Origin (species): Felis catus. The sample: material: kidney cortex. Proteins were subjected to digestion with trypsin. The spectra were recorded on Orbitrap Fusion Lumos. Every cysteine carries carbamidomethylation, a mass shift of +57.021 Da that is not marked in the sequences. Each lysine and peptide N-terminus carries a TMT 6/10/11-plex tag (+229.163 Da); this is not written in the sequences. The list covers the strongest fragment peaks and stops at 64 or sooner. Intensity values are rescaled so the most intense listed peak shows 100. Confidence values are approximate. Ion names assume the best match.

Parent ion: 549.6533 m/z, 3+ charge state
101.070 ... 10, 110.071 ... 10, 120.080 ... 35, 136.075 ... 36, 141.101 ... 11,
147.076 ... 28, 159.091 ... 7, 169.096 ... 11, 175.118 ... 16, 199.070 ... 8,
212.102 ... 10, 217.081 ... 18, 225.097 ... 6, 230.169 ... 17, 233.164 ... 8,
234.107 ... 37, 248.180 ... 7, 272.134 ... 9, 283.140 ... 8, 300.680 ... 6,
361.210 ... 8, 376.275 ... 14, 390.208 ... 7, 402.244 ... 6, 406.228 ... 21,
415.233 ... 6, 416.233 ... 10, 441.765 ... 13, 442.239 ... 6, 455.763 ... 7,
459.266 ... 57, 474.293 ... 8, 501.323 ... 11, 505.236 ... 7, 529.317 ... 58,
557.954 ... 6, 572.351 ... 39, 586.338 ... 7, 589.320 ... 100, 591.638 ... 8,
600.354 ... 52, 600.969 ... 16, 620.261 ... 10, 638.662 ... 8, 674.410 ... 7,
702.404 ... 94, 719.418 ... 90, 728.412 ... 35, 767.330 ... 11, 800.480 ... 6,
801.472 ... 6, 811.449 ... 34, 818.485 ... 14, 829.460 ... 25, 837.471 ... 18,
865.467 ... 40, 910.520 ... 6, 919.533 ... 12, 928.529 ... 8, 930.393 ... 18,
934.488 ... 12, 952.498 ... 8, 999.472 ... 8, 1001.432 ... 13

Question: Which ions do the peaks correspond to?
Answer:
mz,ion
175.118,y1
402.244,y3
459.266,y4
572.351,y5
719.418,y6
818.485,y7
919.533,y8
416.233,b2
529.317,b3
600.354,b4
728.412,b5
829.460,b6
928.529,b7
272.134,y2-NH3
442.239,y4-NH3
811.449,b6-H2O
910.520,b7-H2O
501.323,a3
101.070,immonium Q
120.080,immonium F
230.169,cleaved tag

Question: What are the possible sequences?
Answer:
1. EGIAQTVFLGLNR, probability 99%

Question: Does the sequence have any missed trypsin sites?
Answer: None present.

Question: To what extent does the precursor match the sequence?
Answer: Theoretical m/z = 549.6524, thus error = +1.6 ppm.

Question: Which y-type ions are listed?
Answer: y1, y3, y4, y5, y6, y7 and y8.

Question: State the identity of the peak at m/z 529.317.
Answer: The annotation at m/z 529.317 is b3, which stands for the first 3 residues (EGI), charge 1+.